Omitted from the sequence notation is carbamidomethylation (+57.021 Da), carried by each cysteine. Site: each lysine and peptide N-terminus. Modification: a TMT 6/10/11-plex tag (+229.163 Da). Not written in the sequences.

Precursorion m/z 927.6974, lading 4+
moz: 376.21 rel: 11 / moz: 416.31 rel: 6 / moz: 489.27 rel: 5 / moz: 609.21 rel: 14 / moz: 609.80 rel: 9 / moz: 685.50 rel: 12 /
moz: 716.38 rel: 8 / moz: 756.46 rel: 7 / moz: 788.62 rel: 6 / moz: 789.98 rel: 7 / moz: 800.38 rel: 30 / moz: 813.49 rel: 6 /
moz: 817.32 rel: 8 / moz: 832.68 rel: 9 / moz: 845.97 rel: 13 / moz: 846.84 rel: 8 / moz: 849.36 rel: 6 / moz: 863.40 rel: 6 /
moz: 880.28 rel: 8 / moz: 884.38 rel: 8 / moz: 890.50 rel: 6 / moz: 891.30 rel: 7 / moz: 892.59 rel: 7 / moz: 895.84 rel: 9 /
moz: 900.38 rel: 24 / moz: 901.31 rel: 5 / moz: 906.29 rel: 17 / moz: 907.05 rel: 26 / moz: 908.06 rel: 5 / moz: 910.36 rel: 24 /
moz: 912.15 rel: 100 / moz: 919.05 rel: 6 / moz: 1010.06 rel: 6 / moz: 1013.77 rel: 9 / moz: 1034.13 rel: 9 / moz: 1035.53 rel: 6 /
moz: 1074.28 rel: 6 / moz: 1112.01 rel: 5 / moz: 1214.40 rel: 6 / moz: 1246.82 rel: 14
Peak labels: 376.21 -> y1, 416.31 -> y5²⁺, 609.21 -> b8²⁺, 716.38 -> y4, 788.62 -> b11²⁺, 813.49 -> y5-H2O, 845.97 -> b12²⁺, 890.50 -> b5, 907.05 -> y21³⁺, 910.36 -> b13²⁺
Call: QFNRDVLDCVVDEMDFSSM[+15.9949]DLDDALRK (prob. 60%); else QFNRDVLDCVVDEM[+15.9949]DFSSMDLDDALRK (prob. 30%)
Protein: IQ motif and SEC7 domain-containing protein 2 (Iqsec2, Q5DU25) | Position in protein: 803-829 | Observed mass: 3706.760 Da

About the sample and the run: The specimen is from Mus musculus. Sample details: strain: C57BL/6J background; material: hippocampus; time: postnatal day 20; extract: total proteome (phospho-enrichment flow-through), high-pH reversed-phase fraction; tmt mix: 5 control and 5 Ndr1/2 double knockout hippocampi; fraction: high-pH fraction 4. The peptides come from proteins digested with trypsin. Instrument used: Orbitrap Eclipse. Fragmentation used: CID. Expect fragment mass errors of up to 0.5 m/z.